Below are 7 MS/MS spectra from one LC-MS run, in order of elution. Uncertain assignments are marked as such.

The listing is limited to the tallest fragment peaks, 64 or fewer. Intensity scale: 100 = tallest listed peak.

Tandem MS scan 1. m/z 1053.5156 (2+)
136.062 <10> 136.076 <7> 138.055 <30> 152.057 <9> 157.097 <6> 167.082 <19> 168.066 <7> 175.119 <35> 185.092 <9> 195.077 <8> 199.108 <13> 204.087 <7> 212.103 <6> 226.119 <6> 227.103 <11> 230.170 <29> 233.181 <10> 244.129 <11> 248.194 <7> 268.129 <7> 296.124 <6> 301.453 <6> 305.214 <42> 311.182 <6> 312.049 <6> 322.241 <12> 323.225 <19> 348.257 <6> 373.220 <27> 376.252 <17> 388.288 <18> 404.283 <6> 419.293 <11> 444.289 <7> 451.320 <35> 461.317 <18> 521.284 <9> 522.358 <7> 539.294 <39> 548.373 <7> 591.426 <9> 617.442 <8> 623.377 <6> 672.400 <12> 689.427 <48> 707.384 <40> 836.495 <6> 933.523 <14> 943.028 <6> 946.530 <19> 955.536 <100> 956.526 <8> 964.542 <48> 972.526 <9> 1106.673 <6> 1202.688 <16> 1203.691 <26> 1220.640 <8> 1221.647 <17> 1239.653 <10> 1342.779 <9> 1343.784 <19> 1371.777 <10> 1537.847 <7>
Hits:
* [TMTpro]-RIDFTPVS[Phospho]PAPS[Phospho]PTR picked at isotope +1 | 0.40
* [TMTpro]-RIDFT[Phospho]PVSPAPS[Phospho]PTR picked at isotope +1 | 0.05
Localization is not certain.
What each peak is for the leading candidate:
136.062 <10>(?) 136.076 <7>(?) 138.055 <30>(?) 152.057 <9>(?) 157.097 <6>(?) 167.082 <19>(?) 168.066 <7>(?) 175.119 <35>(y1) 185.092 <9>(?) 195.077 <8>(?) 199.108 <13>(?) 204.087 <7>(?) 212.103 <6>(?) 226.119 <6>(?) 227.103 <11>(?) 230.170 <29>(?) 233.181 <10>(?) 244.129 <11>(?) 248.194 <7>(?) 268.129 <7>(?) 296.124 <6>(?) 301.453 <6>(?) 305.214 <42>(cleaved tag) 311.182 <6>(?) 312.049 <6>(?) 322.241 <12>(?) 323.225 <19>(?) 348.257 <6>(?) 373.220 <27>(y3) 376.252 <17>(?) 388.288 <18>(?) 404.283 <6>(?) 419.293 <11>(?) 444.289 <7>(?) 451.320 <35>(?) 461.317 <18>(b1) 521.284 <9>(?) 522.358 <7>(?) 539.294 <39>(y5-H3PO4) 548.373 <7>(?) 591.426 <9>(?) 617.442 <8>(?) 623.377 <6>(?) 672.400 <12>(b3-NH3) 689.427 <48>(b3) 707.384 <40>(y7-H3PO4) 836.495 <6>(b4) 933.523 <14>(?) 943.028 <6>(?) 946.530 <19>(?) 955.536 <100>(?) 956.526 <8>(?) 964.542 <48>(?) 972.526 <9>(?) 1106.673 <6>(?) 1202.688 <16>(b8-H3PO4) 1203.691 <26>(b8-H3PO4 isotope) 1220.640 <8>(?) 1221.647 <17>(?) 1239.653 <10>(?) 1342.779 <9>(?) 1343.784 <19>(?) 1371.777 <10>(?) 1537.847 <7>(?)

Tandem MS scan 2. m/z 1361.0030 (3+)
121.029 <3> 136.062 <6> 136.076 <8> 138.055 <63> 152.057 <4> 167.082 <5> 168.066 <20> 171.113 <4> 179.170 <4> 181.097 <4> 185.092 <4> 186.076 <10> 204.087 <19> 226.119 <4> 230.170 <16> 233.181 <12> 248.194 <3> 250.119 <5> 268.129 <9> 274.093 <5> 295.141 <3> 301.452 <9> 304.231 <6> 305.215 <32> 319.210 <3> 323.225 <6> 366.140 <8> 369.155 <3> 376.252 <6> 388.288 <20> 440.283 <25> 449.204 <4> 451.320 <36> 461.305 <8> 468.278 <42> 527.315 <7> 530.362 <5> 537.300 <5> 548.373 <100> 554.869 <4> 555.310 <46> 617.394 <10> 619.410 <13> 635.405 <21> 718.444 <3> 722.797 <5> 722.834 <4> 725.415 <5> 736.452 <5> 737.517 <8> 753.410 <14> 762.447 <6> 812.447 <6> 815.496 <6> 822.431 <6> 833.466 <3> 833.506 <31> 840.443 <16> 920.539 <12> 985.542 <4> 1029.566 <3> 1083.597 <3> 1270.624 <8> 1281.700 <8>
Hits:
* [TMTpro]-YSPTSPTYS[Phospho]PTSPK[TMTpro]YSPTS[Phospho]PTYSPTSPK[TMTpro] picked at isotope +2 | 0.35
* [TMTpro]-YSPTSPTYS[Phospho]PTSPK[TMTpro]YS[Phospho]PTSPTYSPTSPK[TMTpro] picked at isotope +2 | 0.25
* [TMTpro]-YSPTSPTYS[Phospho]PTS[Phospho]PK[TMTpro]YSPTSPTYSPTSPK[TMTpro] picked at isotope +2 | 0.10
* [TMTpro]-YSPTSPTYS[Phospho]PTSPK[TMTpro]YSPT[Phospho]SPTYSPTSPK[TMTpro] picked at isotope +2 | 0.05
Localization is not certain.
What each peak is for the leading candidate:
121.029 <3>(?) 136.062 <6>(?) 136.076 <8>(imm. Y) 138.055 <63>(?) 152.057 <4>(?) 167.082 <5>(int(SP-H2O)) 168.066 <20>(?) 171.113 <4>(?) 179.170 <4>(?) 181.097 <4>(?) 185.092 <4>(int(SP)) 186.076 <10>(?) 204.087 <19>(?) 226.119 <4>(?) 230.170 <16>(?) 233.181 <12>(?) 248.194 <3>(?) 250.119 <5>(?) 268.129 <9>(?) 274.093 <5>(?) 295.141 <3>(?) 301.452 <9>(?) 304.231 <6>(?) 305.215 <32>(cleaved tag) 319.210 <3>(?) 323.225 <6>(?) 366.140 <8>(?) 369.155 <3>(?) 376.252 <6>(?) 388.288 <20>(?) 440.283 <25>(a1) 449.204 <4>(int(SPTY)) 451.320 <36>(y1) 461.305 <8>(?) 468.278 <42>(b1) 527.315 <7>(a2) 530.362 <5>(y2-H2O) 537.300 <5>(b2-H2O) 548.373 <100>(y2) 554.869 <4>(?) 555.310 <46>(b2) 617.394 <10>(y3-H2O) 619.410 <13>(?) 635.405 <21>(y3) 718.444 <3>(y4-H2O) 722.797 <5>(?) 722.834 <4>(?) 725.415 <5>(a4) 736.452 <5>(y4) 737.517 <8>(?) 753.410 <14>(b4) 762.447 <6>(?) 812.447 <6>(a5) 815.496 <6>(y5-H2O) 822.431 <6>(b5-H2O) 833.466 <3>(?) 833.506 <31>(y5) 840.443 <16>(b5) 920.539 <12>(y6) 985.542 <4>(?) 1029.566 <3>(?) 1083.597 <3>(y7) 1270.624 <8>(b9-H3PO4) 1281.700 <8>(y9)

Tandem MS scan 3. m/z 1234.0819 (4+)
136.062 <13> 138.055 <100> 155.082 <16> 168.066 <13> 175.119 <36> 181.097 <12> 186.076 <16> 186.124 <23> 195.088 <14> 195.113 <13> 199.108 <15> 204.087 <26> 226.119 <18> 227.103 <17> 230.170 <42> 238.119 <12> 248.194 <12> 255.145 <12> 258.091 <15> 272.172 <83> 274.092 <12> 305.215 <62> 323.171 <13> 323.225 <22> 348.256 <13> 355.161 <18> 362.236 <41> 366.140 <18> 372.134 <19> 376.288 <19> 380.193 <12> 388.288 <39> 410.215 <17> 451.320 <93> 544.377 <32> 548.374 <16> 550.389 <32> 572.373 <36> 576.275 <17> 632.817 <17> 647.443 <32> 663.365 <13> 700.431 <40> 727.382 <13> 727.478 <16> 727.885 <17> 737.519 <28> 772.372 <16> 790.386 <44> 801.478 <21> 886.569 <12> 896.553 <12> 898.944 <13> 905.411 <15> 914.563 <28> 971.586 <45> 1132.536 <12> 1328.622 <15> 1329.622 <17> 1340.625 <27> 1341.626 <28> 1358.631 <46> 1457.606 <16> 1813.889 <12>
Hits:
* [TMTpro]-GPIQTLGHTDESASDK[TMTpro]GPTQM[Oxidation]PC[Carbamidomethyl]NSLQPEQVDSFQSS[Phospho]PR picked at isotope +2 | 0.70
* [TMTpro]-GPIQTLGHTDESASDK[TMTpro]GPTQM[Oxidation]PC[Carbamidomethyl]NSLQPEQVDSFQS[Phospho]SPR picked at isotope +2 | 0.10
* [TMTpro]-GPIQTLGHTDESASDK[TMTpro]GPTQM[Oxidation]PC[Carbamidomethyl]NSLQPEQVDS[Phospho]FQSSPR picked at isotope +2 | 0.05
Localization is not certain.
What each peak is for the leading candidate:
136.062 <13>(?) 138.055 <100>(?) 155.082 <16>(?) 168.066 <13>(?) 175.119 <36>(y1) 181.097 <12>(?) 186.076 <16>(?) 186.124 <23>(?) 195.088 <14>(?) 195.113 <13>(?) 199.108 <15>(?) 204.087 <26>(?) 226.119 <18>(?) 227.103 <17>(?) 230.170 <42>(?) 238.119 <12>(?) 248.194 <12>(?) 255.145 <12>(y2-NH3) 258.091 <15>(?) 272.172 <83>(y2) 274.092 <12>(?) 305.215 <62>(cleaved tag) 323.171 <13>(?) 323.225 <22>(?) 348.256 <13>(?) 355.161 <18>(int(QPE)) 362.236 <41>(b1) 366.140 <18>(?) 372.134 <19>(int(PC[Carbamidomethyl]N)) 376.288 <19>(?) 380.193 <12>(?) 388.288 <39>(?) 410.215 <17>(?) 451.320 <93>(?) 544.377 <32>(a3) 548.374 <16>(?) 550.389 <32>(?) 572.373 <36>(b3) 576.275 <17>(?) 632.817 <17>(?) 647.443 <32>(?) 663.365 <13>(?) 700.431 <40>(b4) 727.382 <13>(b11++) 727.478 <16>(?) 727.885 <17>(b11++ isotope) 737.519 <28>(?) 772.372 <16>(?) 790.386 <44>(y7-H3PO4) 801.478 <21>(b5) 886.569 <12>(a6) 896.553 <12>(b6-H2O) 898.944 <13>(?) 905.411 <15>(y8-H3PO4) 914.563 <28>(b6) 971.586 <45>(b7) 1132.536 <12>(y10-H3PO4) 1328.622 <15>(?) 1329.622 <17>(?) 1340.625 <27>(?) 1341.626 <28>(?) 1358.631 <46>(y12-H3PO4) 1457.606 <16>(?) 1813.889 <12>(b15)

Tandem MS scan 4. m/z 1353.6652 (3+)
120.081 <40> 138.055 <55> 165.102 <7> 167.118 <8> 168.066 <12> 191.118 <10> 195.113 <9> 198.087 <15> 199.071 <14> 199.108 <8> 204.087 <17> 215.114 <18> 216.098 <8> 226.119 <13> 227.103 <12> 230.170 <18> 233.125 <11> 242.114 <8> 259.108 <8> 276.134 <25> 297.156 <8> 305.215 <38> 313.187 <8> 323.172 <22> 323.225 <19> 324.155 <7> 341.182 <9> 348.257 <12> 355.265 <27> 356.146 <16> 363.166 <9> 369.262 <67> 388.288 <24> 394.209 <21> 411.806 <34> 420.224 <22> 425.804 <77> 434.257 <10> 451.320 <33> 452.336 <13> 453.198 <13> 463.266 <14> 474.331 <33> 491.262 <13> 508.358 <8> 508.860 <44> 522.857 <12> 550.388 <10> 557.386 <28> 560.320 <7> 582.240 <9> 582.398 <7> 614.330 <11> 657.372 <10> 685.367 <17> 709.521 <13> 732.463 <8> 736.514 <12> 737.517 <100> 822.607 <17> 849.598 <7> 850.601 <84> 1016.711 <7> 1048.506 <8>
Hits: unknown

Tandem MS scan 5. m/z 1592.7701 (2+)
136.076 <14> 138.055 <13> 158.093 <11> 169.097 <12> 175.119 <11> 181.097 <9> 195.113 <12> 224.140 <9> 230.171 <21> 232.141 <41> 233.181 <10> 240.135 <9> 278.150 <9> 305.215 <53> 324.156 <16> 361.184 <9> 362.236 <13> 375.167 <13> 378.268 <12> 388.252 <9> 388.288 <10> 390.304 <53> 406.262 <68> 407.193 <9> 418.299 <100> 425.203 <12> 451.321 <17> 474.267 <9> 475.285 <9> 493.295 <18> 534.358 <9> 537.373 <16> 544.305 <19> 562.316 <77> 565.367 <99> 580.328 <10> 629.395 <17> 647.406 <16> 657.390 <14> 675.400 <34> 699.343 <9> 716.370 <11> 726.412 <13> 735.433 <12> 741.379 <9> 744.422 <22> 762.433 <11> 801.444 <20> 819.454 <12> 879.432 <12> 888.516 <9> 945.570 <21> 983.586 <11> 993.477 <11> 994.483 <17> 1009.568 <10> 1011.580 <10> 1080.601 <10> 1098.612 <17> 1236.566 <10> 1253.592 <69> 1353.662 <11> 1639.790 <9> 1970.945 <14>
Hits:
* [TMTpro]-TSSIS[Phospho]GPLSPAYTGQVPYNYNQLEGR picked at isotope +1 | 0.55
* [TMTpro]-TSSIS[Phospho]GPLSPAYTGQ[Deamidated]VPYNYNQLEGR | 0.20
* [TMTpro]-TSSISGPLS[Phospho]PAYTGQVPYNYNQLEGR picked at isotope +1 | 0.10
* [TMTpro]-TSS[Phospho]ISGPLSPAYTGQVPYNYNQLEGR picked at isotope +1 | 0.10
What each peak is for the leading candidate:
136.076 <14>(imm. Y) 138.055 <13>(?) 158.093 <11>(y1-NH3) 169.097 <12>(?) 175.119 <11>(y1) 181.097 <9>(?) 195.113 <12>(?) 224.140 <9>(?) 230.171 <21>(?) 232.141 <41>(y2) 233.181 <10>(?) 240.135 <9>(?) 278.150 <9>(?) 305.215 <53>(cleaved tag) 324.156 <16>(?) 361.184 <9>(y3) 362.236 <13>(?) 375.167 <13>(int(PYN)) 378.268 <12>(a1) 388.252 <9>(?) 388.288 <10>(?) 390.304 <53>(?) 406.262 <68>(b1) 407.193 <9>(?) 418.299 <100>(?) 425.203 <12>(?) 451.321 <17>(?) 474.267 <9>(y4) 475.285 <9>(b2-H2O) 493.295 <18>(b2) 534.358 <9>(?) 537.373 <16>(?) 544.305 <19>(?) 562.316 <77>(b3-H2O) 565.367 <99>(?) 580.328 <10>(b3) 629.395 <17>(?) 647.406 <16>(?) 657.390 <14>(?) 675.400 <34>(b4-H2O) 699.343 <9>(y6-NH3) 716.370 <11>(y6) 726.412 <13>(?) 735.433 <12>(?) 741.379 <9>(?) 744.422 <22>(?) 762.433 <11>(b5-H3PO4) 801.444 <20>(?) 819.454 <12>(b6-H3PO4) 879.432 <12>(y7) 888.516 <9>(?) 945.570 <21>(?) 983.586 <11>(?) 993.477 <11>(y8) 994.483 <17>(y8 isotope) 1009.568 <10>(?) 1011.580 <10>(?) 1080.601 <10>(?) 1098.612 <17>(?) 1236.566 <10>(y10-NH3) 1253.592 <69>(y10) 1353.662 <11>(?) 1639.790 <9>(?) 1970.945 <14>(?)

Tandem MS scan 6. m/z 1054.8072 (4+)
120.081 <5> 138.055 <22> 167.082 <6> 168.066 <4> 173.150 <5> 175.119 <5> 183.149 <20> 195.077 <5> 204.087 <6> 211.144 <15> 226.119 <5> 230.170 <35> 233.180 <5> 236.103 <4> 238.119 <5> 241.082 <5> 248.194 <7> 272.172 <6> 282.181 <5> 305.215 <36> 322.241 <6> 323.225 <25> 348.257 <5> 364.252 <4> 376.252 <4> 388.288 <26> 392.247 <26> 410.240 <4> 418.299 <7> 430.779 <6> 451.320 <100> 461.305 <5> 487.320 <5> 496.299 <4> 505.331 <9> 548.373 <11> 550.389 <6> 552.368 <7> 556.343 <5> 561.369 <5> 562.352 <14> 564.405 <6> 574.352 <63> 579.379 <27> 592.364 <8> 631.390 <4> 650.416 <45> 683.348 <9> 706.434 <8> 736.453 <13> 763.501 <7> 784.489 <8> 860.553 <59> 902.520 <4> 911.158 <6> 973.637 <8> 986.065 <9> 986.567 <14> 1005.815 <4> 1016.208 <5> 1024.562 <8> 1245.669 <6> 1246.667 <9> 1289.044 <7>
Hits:
* [TMTpro]-SLS[Phospho]PLSGTTDTK[TMTpro]AES[Phospho]PAGRVSDESVLPLAQK[TMTpro] picked at isotope +2 | 0.55
* [TMTpro]-SLSPLS[Phospho]GTTDTK[TMTpro]AES[Phospho]PAGRVSDESVLPLAQK[TMTpro] picked at isotope +2 | 0.10
* [TMTpro]-SLS[Phospho]PLSGTTDT[Phospho]K[TMTpro]AESPAGRVSDESVLPLAQK[TMTpro] picked at isotope +2 | 0.05
* [TMTpro]-SLS[Phospho]PLS[Phospho]GTTDTK[TMTpro]AESPAGRVSDESVLPLAQK[TMTpro] picked at isotope +2 | 0.05
Localization is not certain.
What each peak is for the leading candidate:
120.081 <5>(?) 138.055 <22>(?) 167.082 <6>(?) 168.066 <4>(?) 173.150 <5>(?) 175.119 <5>(?) 183.149 <20>(int(PL-CO)) 195.077 <5>(?) 204.087 <6>(?) 211.144 <15>(int(PL)) 226.119 <5>(int(PAG)) 230.170 <35>(?) 233.180 <5>(?) 236.103 <4>(?) 238.119 <5>(?) 241.082 <5>(?) 248.194 <7>(?) 272.172 <6>(?) 282.181 <5>(int(PLA)) 305.215 <36>(cleaved tag) 322.241 <6>(?) 323.225 <25>(?) 348.257 <5>(?) 364.252 <4>(a1) 376.252 <4>(?) 388.288 <26>(?) 392.247 <26>(b1) 410.240 <4>(int(PLAQ)) 418.299 <7>(?) 430.779 <6>(y5++) 451.320 <100>(y1) 461.305 <5>(?) 487.320 <5>(y6++) 496.299 <4>(?) 505.331 <9>(b2) 548.373 <11>(?) 550.389 <6>(?) 552.368 <7>(?) 556.343 <5>(?) 561.369 <5>(y2-H2O) 562.352 <14>(y2-NH3) 564.405 <6>(?) 574.352 <63>(b3-H3PO4) 579.379 <27>(y2) 592.364 <8>(?) 631.390 <4>(?) 650.416 <45>(y3) 683.348 <9>(?) 706.434 <8>(?) 736.453 <13>(?) 763.501 <7>(y4) 784.489 <8>(b5-H3PO4) 860.553 <59>(y5) 902.520 <4>(?) 911.158 <6>(?) 973.637 <8>(y6) 986.065 <9>(y16++) 986.567 <14>(y16++ isotope) 1005.815 <4>(?) 1016.208 <5>(?) 1024.562 <8>(?) 1245.669 <6>(b10-H3PO4) 1246.667 <9>(b10-H3PO4 isotope) 1289.044 <7>(?)

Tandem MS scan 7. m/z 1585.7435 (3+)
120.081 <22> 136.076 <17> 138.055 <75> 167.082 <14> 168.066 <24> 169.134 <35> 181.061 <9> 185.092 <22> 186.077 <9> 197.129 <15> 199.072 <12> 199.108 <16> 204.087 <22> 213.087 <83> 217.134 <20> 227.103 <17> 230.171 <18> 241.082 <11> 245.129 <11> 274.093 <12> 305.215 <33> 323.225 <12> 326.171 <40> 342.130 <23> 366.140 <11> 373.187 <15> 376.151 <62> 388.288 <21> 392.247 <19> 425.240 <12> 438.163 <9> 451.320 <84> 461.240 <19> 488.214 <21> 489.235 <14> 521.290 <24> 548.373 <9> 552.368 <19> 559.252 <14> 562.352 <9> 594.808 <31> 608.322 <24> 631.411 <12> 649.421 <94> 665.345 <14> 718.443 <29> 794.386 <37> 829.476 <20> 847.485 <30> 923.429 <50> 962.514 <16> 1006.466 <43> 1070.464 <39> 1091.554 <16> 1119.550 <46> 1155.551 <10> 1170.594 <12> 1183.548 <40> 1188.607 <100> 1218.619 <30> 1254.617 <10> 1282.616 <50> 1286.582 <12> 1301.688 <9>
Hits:
* [TMTpro]-SESGEEM[Oxidation]LVPFQDAPVEVEENTELPDYLPEDES[Phospho]PTK[TMTpro] picked at isotope +1 | 0.95
What each peak is:
120.081 <22>(imm. F) 136.076 <17>(imm. Y) 138.055 <75>(?) 167.082 <14>(?) 168.066 <24>(?) 169.134 <35>(int(VP-CO)) 181.061 <9>(?) 185.092 <22>(int(PD-CO)) 186.077 <9>(?) 197.129 <15>(int(VP)) 199.072 <12>(?) 199.108 <16>(int(PT)) 204.087 <22>(?) 213.087 <83>(int(PD)) 217.134 <20>(int(PF-CO)) 227.103 <17>(int(PE)) 230.171 <18>(?) 241.082 <11>(?) 245.129 <11>(int(PF)) 274.093 <12>(?) 305.215 <33>(cleaved tag) 323.225 <12>(?) 326.171 <40>(int(PVE)) 342.130 <23>(int(PED)) 366.140 <11>(?) 373.187 <15>(int(PFQ)) 376.151 <62>(int(PDY)) 388.288 <21>(?) 392.247 <19>(b1) 425.240 <12>(int(PVEV)) 438.163 <9>(?) 451.320 <84>(y1) 461.240 <19>(?) 488.214 <21>(int(PFQD)) 489.235 <14>(int(EM[Oxidation]LV)) 521.290 <24>(b2) 548.373 <9>(?) 552.368 <19>(y2) 559.252 <14>(int(PFQDA)) 562.352 <9>(?) 594.808 <31>(y8-H3PO4++) 608.322 <24>(b3) 631.411 <12>(y3-H2O) 649.421 <94>(y3) 665.345 <14>(b4) 718.443 <29>(y4-H3PO4) 794.386 <37>(b5) 829.476 <20>(?) 847.485 <30>(y5-H3PO4) 923.429 <50>(b6) 962.514 <16>(y6-H3PO4) 1006.466 <43>(b7-CH4SO) 1070.464 <39>(b7) 1091.554 <16>(y7-H3PO4) 1119.550 <46>(b8-CH4SO) 1155.551 <10>(a8) 1170.594 <12>(?) 1183.548 <40>(b8) 1188.607 <100>(y8-H3PO4) 1218.619 <30>(b9-CH4SO) 1254.617 <10>(a9) 1282.616 <50>(b9) 1286.582 <12>(y8) 1301.688 <9>(y9-H3PO4)

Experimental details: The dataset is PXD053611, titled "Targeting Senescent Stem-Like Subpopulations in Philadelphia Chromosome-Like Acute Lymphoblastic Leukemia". The biological material was derived from Mus musculus. Experimental condition: run type: fraction series; material: leukemia cells from xenograft; health: CRLF2-rearranged Ph-like B-cell acute lymphoblastic leukemia; treatment: ruxolitinib in vivo; extract: TiO2 phosphopeptide enrichment; mixed channels: ruxolitinib 0, 3, 7, 28, 56 days in two xenograft models; fraction: 17. enzyme=trypsin. The measurements used Q Exactive HF as the mass spectrometer and HCD for fragmentation.